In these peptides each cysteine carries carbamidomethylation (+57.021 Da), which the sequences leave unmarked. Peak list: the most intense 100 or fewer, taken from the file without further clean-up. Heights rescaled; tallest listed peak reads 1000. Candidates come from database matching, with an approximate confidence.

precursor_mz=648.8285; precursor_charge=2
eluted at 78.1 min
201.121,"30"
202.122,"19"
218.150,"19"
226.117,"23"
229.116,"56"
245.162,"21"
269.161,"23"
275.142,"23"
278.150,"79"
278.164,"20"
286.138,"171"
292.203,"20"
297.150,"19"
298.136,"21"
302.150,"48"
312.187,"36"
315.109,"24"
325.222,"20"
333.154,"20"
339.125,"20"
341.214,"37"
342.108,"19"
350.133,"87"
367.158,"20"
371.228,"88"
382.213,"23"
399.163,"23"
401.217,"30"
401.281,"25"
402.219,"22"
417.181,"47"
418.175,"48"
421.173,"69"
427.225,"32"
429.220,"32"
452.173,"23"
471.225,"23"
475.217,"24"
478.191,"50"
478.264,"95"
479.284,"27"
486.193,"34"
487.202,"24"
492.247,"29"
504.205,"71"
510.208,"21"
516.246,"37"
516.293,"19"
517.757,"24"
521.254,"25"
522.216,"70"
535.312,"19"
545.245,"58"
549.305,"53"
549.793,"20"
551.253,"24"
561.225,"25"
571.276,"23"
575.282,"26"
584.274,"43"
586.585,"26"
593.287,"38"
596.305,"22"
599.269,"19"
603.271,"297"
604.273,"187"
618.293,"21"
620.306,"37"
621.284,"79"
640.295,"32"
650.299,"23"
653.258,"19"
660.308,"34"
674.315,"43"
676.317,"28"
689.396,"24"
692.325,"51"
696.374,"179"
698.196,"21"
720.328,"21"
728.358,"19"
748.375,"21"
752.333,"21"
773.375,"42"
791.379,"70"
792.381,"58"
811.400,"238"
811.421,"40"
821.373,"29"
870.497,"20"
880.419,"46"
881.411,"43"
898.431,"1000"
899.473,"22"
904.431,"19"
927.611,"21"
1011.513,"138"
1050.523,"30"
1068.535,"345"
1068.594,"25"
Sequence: DLGISDFATVMK (confidence 99%)
Error: -0.5 ppm
Explained intensity: 49%
Cleavages seen: 8 of 11
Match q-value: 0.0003
Protein match: Vitellogenin 3, phosvitinless (vtg3, A0A6P6KWK8)
Residues: 700-711
Fragment matches:
| m/z | ion |
|---|---|
| 201.121 | a2 |
| 229.116 | b2 |
| 278.150 | y2 |
| 286.138 | b3 |
| 350.133 | internal SDF |
| 371.228 | internal LGIS |
| 421.173 | internal SDFA |
| 478.264 | y4 |
| 549.305 | y5 |
| 696.374 | y6 |
| 811.400 | y7 |
| 880.419 | y8-H2O |
| 881.411 | y8-NH3 |
| 898.431 | y8 |
| 1011.513 | y9 |
| 1050.523 | y10-H2O |
| 1068.535 | y10 |

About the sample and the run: The peptides result from digestion with trypsin. Data acquired on timsTOF Pro.